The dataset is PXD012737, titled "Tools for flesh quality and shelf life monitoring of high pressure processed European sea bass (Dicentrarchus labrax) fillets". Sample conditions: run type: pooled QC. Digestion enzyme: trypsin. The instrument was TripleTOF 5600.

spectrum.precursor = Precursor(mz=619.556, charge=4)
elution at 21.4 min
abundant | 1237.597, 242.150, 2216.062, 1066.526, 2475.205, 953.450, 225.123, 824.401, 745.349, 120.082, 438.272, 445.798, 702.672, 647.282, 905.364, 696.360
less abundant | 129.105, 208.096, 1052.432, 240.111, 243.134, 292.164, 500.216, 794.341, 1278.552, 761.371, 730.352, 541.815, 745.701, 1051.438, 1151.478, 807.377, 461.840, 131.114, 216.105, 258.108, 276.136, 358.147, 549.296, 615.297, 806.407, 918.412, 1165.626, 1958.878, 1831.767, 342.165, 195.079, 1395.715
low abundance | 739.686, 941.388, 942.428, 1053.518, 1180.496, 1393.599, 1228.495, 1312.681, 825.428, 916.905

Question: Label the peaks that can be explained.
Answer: {"438.272": "y(3) +YKK", "696.360": "y(5) +EE", "824.401": "y(6) +Q", "953.450": "y(7) +E", "1066.526": "y(8) +L", "1165.626": "y(9) +V", "1312.681": "y(10) +F", "730.352": "y(11) 2+ +M(ox)", "1053.518": "y(16) 2+", "702.672": "y(16) 3+", "745.349": "y(17) 3+ +Q", "242.150": "b(2) +LQ", "549.296": "y(4)-H2O", "806.407": "y(6)-H2O", "807.377": "y(6)-NH3", "1395.715": "y(11)-CH4SO", "2216.062": "y(17)-H2O", "225.123": "b(2)-NH3", "761.371": "b(6)-NH3", "647.282": "b(10)-NH3 2+", "615.297": "parent-NH3 4+", "2475.205": "parent", "243.134": "internal-LE", "258.108": "internal-EQ", "276.136": "internal-QF", "292.164": "internal-YK", "120.082": "F immonium"}

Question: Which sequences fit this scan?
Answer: LQQFFNHTM(ox)FVLEQEEYKK (high)

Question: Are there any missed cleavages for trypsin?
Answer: The peptide has 1, after K18.

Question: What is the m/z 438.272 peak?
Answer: The ion y(3) accounts for m/z 438.272: the last 3 residues (YKK), charge 1+.

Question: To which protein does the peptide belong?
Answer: Myosin heavy chain, fast skeletal muscle (LOC127353475, A0A8P4GDD8), residues 484 to 502 (other genes whose proteins hold it: 7).